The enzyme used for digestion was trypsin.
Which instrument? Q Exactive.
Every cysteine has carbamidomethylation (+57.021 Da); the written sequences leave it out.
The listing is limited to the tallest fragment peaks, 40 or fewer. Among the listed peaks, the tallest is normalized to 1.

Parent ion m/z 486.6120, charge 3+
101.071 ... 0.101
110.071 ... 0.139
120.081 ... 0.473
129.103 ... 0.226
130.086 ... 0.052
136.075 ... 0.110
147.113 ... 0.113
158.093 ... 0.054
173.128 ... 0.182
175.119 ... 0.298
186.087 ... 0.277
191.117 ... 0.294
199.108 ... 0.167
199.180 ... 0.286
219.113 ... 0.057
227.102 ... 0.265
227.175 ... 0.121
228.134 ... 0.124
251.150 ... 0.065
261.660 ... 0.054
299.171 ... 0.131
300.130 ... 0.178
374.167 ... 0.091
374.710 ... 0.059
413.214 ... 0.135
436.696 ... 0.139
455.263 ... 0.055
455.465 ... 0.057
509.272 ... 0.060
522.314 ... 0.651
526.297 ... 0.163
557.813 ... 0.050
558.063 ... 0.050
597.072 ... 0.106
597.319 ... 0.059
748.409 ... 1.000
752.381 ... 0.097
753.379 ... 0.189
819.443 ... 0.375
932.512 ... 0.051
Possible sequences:
1. ILNANIAPEPLHR: 0.99
Formula: C65H108N20O18
Calculated mass: 1456.8150 Da
Error: -0.6 ppm
Backbone bonds with an ion: 6 of 12
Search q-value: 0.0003
Peak identities:
y1	175.119
y4	522.314
y4++	261.660
y6	748.409
y6++	374.710
y7	819.443
b2	227.175
b5	526.297
y1-NH3	158.093
b5-NH3	509.272
a2	199.180
internal-NA	186.087
internal-PE-CO	199.108
internal-PE	227.102
internal-LN	228.134
internal-LH	251.150
internal-LNA	299.171
internal-NAN	300.130
internal-LNAN	413.214
imm H	110.071